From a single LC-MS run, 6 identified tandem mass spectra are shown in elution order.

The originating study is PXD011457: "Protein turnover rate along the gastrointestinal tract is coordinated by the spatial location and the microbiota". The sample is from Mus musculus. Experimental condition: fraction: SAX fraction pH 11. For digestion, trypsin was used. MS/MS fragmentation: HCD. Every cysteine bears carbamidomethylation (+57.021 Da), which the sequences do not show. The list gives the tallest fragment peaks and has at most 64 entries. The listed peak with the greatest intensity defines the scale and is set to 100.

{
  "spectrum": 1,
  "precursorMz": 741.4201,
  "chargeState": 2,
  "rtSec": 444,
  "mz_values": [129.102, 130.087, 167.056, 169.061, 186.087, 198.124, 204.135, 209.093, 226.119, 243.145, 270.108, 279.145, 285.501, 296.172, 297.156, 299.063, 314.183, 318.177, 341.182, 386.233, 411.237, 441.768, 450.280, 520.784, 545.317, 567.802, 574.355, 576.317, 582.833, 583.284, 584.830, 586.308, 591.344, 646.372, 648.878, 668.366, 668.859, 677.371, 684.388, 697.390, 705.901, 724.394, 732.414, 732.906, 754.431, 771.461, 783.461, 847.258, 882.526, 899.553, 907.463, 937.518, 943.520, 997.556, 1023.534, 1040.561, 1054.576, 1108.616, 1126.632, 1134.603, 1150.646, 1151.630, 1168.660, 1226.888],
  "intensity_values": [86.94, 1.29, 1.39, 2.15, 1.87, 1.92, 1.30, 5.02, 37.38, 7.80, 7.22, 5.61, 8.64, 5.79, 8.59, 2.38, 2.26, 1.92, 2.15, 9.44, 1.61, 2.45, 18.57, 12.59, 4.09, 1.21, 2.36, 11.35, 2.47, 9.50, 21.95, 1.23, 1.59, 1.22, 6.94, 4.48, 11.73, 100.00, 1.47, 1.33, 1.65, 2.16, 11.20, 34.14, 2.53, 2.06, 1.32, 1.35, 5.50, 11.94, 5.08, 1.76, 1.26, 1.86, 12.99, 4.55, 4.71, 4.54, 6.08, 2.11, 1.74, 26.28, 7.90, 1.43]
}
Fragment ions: 204.135 = y2 +GK, 318.177 = y3 +N, 545.317 = y5 +AR, 899.553 = y8 +VVR, 450.280 = y8^2, 1168.660 = y11 +PGD, 584.830 = y11^2, 648.878 = y12^2 +K, 705.901 = y13^2 +N, 186.087 = b2 +AN, 314.183 = b3 +K, 411.237 = b4 +P, 583.284 = b6 +GD, 937.518 = b9 +VVR, 582.833 = b11^2 +AR, 668.366 = b13^2 +NG, 129.102 = y1-H2O, 130.087 = y1-NH3, 684.388 = y6-NH3, 783.461 = y7-NH3, 882.526 = y8-NH3, 441.768 = y8-NH3^2, 997.556 = y9-NH3, 1054.576 = y10-NH3, 1150.646 = y11-H2O, 1151.630 = y11-NH3, 576.317 = y11-NH3^2, 697.390 = y13-NH3^2, 169.061 = b2-NH3, 296.172 = b3-H2O, 297.156 = b3-NH3, 732.414 = prec-H2O^2, 732.906 = prec-NH3^2, 270.108 = int(PGD)
What it could be:
1. ANKPGDVVRARNGK (0.99)
Modifications: none
Mass error: +2.3 ppm
Matched intensity: 55%
Backbone bonds with an ion: 9 of 13
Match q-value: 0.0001
From protein: Cytosol aminopeptidase (Lap3, Q9CPY7)

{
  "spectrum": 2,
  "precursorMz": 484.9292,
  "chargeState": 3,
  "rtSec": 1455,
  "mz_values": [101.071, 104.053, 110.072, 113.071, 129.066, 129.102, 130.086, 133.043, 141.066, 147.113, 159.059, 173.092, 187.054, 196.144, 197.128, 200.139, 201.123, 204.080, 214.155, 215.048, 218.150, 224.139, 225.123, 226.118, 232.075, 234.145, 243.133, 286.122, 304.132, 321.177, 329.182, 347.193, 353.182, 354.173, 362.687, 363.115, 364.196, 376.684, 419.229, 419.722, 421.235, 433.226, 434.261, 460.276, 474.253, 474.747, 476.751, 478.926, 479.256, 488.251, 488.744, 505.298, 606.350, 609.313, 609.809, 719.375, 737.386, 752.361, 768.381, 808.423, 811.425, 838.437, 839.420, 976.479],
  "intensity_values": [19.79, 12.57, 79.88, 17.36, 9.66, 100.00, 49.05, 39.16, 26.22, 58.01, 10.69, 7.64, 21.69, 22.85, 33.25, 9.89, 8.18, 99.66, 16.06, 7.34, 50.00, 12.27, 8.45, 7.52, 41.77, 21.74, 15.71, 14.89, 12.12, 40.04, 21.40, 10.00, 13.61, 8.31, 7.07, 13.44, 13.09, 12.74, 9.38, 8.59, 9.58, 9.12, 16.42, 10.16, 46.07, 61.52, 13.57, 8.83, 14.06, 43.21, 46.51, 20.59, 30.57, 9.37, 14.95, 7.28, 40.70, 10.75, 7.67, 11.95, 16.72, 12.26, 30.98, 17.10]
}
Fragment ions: 147.113 = y1 +K, 218.150 = y2 +A, 347.193 = y3 +E, 460.276 = y4 +I, 129.102 = y1-H2O, 130.086 = y1-NH3, 200.139 = y2-H2O, 201.123 = y2-NH3, 329.182 = y3-H2O, 224.139 = b2-H2O, 225.123 = b2-NH3, 353.182 = b3-NH3, 768.381 = b6-NH3, 838.437 = b7-H2O, 839.420 = b7-NH3, 419.722 = b7-H2O^2, 976.479 = b8-NH3, 488.251 = b8-H2O^2, 488.744 = b8-NH3^2, 609.313 = b10-H2O^2, 609.809 = b10-NH3^2, 101.071 = a1, 214.155 = a2, 478.926 = prec-H2O^3, 479.256 = prec-NH3^3, 110.072 = H immonium, 133.043 = C(cam) immonium
What it could be:
1. QLQVRCAHIEAK (0.90)
Modifications: only the fixed ones
Mass error: -0.7 ppm
Matched intensity: 48%
Backbone bonds with an ion: 4 of 11
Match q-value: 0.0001
From protein: Nucleosome assembly protein 1-like 4 (Nap1l4, Q78ZA7)

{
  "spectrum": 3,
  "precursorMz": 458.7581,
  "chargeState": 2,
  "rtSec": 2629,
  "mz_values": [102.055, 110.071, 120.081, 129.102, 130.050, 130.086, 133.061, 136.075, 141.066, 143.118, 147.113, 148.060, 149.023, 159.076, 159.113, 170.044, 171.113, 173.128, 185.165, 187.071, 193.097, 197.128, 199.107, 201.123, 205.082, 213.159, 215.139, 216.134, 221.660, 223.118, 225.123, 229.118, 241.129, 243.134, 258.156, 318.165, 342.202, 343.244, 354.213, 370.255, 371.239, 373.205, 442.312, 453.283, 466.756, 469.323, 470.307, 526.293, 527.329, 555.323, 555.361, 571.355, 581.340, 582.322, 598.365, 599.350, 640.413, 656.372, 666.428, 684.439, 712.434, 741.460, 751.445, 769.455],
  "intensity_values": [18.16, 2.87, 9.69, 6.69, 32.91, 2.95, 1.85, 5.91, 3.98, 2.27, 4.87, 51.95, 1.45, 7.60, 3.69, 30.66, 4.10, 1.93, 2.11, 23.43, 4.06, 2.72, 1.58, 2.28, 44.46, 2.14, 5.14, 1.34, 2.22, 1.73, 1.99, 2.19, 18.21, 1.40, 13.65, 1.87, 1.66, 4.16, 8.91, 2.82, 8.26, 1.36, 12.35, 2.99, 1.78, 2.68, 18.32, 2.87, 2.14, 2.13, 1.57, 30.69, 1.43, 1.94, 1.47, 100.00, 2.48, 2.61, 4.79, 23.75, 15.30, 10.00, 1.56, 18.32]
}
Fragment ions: 148.060 = y1 +E, 205.082 = y2 +G, 318.165 = y3 +L, 258.156 = b2 +TR, 371.239 = b3 +I, 470.307 = b4 +V, 599.350 = b5 +E, 712.434 = b6 +L, 769.455 = b7 +G, 130.050 = y1-H2O, 187.071 = y2-H2O, 241.129 = b2-NH3, 354.213 = b3-NH3, 453.283 = b4-NH3, 581.340 = b5-H2O, 582.322 = b5-NH3, 751.445 = b7-H2O, 343.244 = a3, 442.312 = a4, 571.355 = a5, 684.439 = a6, 741.460 = a7, 143.118 = int(LG-CO), 171.113 = int(LG), 185.165 = int(IV-CO), 201.123 = int(VE-CO), 213.159 = int(IV), 215.139 = int(EL-CO), 225.123 = int(EL-H2O), 229.118 = int(VE), 243.134 = int(EL), 342.202 = int(IVE), 102.055 = E immonium
What it could be:
1. TRIVELGE (0.99)
Modifications: none
Mass error: -1.0 ppm
Matched intensity: 79%
Backbone bonds with an ion: 6 of 7
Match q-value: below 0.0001
From protein: Lysophosphatidic acid phosphatase type 6 (Acp6, Q8BP40)

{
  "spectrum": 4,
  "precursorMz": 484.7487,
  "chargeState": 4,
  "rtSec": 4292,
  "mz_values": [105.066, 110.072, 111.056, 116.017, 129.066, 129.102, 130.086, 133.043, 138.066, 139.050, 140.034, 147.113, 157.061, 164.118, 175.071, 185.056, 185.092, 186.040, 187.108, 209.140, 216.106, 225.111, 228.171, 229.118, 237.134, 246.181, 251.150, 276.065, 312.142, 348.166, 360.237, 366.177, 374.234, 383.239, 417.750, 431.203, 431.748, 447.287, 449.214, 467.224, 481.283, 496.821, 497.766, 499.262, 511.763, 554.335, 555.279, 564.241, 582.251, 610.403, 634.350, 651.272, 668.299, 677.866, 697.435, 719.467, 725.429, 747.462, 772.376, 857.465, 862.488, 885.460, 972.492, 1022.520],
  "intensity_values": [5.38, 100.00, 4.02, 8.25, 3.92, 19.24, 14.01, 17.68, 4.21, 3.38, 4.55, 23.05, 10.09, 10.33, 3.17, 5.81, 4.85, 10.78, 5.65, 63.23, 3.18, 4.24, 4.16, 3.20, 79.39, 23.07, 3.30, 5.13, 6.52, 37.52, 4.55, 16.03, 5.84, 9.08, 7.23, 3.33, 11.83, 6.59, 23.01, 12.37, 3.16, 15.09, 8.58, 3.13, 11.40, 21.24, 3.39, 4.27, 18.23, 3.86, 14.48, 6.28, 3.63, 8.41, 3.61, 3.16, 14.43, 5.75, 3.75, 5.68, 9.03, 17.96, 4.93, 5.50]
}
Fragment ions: 147.113 = y1 +K, 246.181 = y2 +V, 383.239 = y3 +H, 447.287 = y7^2, 496.821 = y8^2 +V, 554.335 = y9^2 +D, 634.350 = y10^2 +C, 677.866 = y11^2 +S, 237.134 = b2 +HV, 366.177 = b3 +E, 467.224 = b4 +T, 668.299 = b6 +NS, 129.102 = y1-H2O, 130.086 = y1-NH3, 228.171 = y2-H2O, 348.166 = b3-H2O, 449.214 = b4-H2O, 225.111 = b4-H2O^2, 564.241 = b5-NH3, 651.272 = b6-NH3, 209.140 = a2, 229.118 = int(VE), 251.150 = int(LH), 276.065 = int(CD), 499.262 = int(DVQR), 110.072 = H immonium, 133.043 = C(cam) immonium
What it could be:
1. HVETNSCDVQRLLHVK isolated at M+1 (0.90)
Modifications: only the fixed ones
Matched intensity: 68%
Backbone bonds with an ion: 11 of 15

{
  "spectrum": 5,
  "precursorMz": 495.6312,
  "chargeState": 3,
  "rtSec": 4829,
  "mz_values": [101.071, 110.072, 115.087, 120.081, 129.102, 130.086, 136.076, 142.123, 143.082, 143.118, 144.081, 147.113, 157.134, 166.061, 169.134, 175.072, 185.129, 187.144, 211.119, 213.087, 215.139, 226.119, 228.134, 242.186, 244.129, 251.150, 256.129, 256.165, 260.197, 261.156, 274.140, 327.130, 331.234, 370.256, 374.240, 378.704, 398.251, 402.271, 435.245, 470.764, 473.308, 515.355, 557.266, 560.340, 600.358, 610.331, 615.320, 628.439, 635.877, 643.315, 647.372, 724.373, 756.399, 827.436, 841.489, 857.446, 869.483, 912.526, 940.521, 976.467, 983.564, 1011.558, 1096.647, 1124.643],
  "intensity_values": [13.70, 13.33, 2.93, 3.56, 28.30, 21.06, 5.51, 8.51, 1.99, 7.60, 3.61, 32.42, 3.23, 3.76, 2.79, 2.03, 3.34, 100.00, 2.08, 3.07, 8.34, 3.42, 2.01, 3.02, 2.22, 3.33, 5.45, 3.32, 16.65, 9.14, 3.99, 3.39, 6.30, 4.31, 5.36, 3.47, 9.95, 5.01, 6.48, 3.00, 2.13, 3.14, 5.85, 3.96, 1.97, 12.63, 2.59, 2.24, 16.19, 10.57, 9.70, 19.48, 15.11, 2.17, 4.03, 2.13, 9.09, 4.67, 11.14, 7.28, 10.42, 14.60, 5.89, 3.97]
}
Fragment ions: 147.113 = y1 +K, 260.197 = y2 +L, 331.234 = y3 +A, 402.271 = y4 +A, 515.355 = y5 +L, 628.439 = y6 +I, 600.358 = y11^2, 635.877 = y12^2 +A, 215.139 = b2 +TI, 857.446 = b8, 129.102 = y1-H2O, 130.086 = y1-NH3, 242.186 = y2-H2O, 610.331 = b6-NH3, 187.144 = a2, 115.087 = int(AA-CO), 143.082 = int(AA), 157.134 = int(IA-CO), 185.129 = int(IA), 256.165 = int(IAA)
What it could be:
1. TIAARNTEILAALK (0.95)
Modifications: none
Mass error: -0.3 ppm
Matched intensity: 50%
Backbone bonds with an ion: 8 of 13
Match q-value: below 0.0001
From protein: Protein MON2 homolog (Mon2, Q80TL7)
Probably mixed in: ARGLPDNISSVLNK (3+, m/z 495.28): 261.156 = y2, 374.240 = y3, 398.251 = b4, 473.308 = y4, 560.340 = y5, 647.372 = y6, 724.373 = b7

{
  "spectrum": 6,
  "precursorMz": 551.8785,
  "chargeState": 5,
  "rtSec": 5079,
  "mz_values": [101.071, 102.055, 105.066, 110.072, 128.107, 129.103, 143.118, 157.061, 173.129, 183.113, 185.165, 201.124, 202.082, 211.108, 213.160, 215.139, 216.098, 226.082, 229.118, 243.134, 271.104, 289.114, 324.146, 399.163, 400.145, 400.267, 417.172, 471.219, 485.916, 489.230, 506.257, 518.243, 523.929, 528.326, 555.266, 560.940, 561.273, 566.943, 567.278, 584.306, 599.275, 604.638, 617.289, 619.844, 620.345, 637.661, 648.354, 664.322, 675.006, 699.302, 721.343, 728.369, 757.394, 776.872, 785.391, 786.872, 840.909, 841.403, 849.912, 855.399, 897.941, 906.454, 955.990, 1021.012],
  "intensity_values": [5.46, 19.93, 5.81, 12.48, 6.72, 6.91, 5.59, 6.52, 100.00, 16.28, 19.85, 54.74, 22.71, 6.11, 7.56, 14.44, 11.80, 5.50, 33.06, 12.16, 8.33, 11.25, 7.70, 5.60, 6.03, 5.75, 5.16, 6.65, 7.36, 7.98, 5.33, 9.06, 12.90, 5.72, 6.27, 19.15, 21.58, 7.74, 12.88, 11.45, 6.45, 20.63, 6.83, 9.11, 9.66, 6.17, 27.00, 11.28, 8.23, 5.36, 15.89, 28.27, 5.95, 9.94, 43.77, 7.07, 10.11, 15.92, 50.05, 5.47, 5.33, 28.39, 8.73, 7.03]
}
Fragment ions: 400.267 = y3 +PRK, 619.844 = y10^2, 648.354 = y11^2 +G, 728.369 = y12^2 +C, 485.916 = y12^3, 785.391 = y13^2 +N, 523.929 = y13^3, 849.912 = y14^2 +E, 566.943 = y14^3, 906.454 = y15^2 +L, 604.638 = y15^3, 955.990 = y16^2 +V, 637.661 = y16^3, 201.124 = b2 +SI, 489.230 = b5 +SNS, 617.289 = b6 +Q, 129.103 = y1-H2O, 776.872 = y13-NH3^2, 840.909 = y14-H2O^2, 841.403 = y14-NH3^2, 897.941 = y15-NH3^2, 183.113 = b2-H2O, 471.219 = b5-H2O, 599.275 = b6-H2O, 173.129 = a2, 185.165 = int(VL-CO), 202.082 = int(SN), 211.108 = int(VE-H2O), 213.160 = int(VL), 215.139 = int(LE-CO), 216.098 = int(SQ), 229.118 = int(VE), 243.134 = int(LE), 271.104 = int(SNS-H2O), 289.114 = int(SNS), 417.172 = int(SNSQ), 101.071 = Q immonium, 102.055 = E immonium, 110.072 = H immonium, 567.278 = y14^3 13C, 620.345 = y10^2 13C
What it could be:
1. SISNSQVEVLENCGHSVVMERPRK (0.90)
Modifications: only the fixed ones
Mass error: +0.7 ppm
Matched intensity: 79%
Backbone bonds with an ion: 11 of 23
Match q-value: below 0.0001
From protein: Monoacylglycerol lipase ABHD6 (Abhd6, Q8R2Y0)